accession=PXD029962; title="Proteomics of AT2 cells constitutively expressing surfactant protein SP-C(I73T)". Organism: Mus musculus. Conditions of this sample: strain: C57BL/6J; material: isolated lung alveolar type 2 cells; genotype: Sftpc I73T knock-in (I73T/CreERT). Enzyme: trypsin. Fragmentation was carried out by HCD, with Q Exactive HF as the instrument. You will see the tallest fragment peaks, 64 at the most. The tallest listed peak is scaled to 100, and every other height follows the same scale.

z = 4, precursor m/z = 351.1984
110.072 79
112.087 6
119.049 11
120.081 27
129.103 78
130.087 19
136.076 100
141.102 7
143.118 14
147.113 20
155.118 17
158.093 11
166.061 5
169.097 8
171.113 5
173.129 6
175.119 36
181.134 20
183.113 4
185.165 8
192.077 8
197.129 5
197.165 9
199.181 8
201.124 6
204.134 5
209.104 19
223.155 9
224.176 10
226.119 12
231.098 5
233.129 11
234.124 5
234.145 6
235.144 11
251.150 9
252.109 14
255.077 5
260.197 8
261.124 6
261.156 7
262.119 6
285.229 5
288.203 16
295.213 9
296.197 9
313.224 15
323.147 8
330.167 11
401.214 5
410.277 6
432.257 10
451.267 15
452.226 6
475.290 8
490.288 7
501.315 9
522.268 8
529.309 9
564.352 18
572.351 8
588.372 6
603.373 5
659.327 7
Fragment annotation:
ion	m/z
y1+	147.113
y2+	261.156
y4+	522.268
y5+	659.327
y5++	330.167
b3+	313.224
b4+	410.277
y1-H2O+	129.103
y1-NH3+	130.087
b2-H2O+	224.176
b3-H2O+	295.213
b3-NH3+	296.197
b4-NH3++	197.129
a3+	285.229
internal AHN	323.147
immonium H	110.072
immonium F	120.081
immonium Y	136.076
Putative peptide: KIAPYVAHNFNK - very high
Mods: none | Molecular formula: C66H100N18O16 | Precursor mass error: +5.7 ppm | Bonds covered: 6 of 11 | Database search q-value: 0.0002 | Neutral mass: 1400.764 Da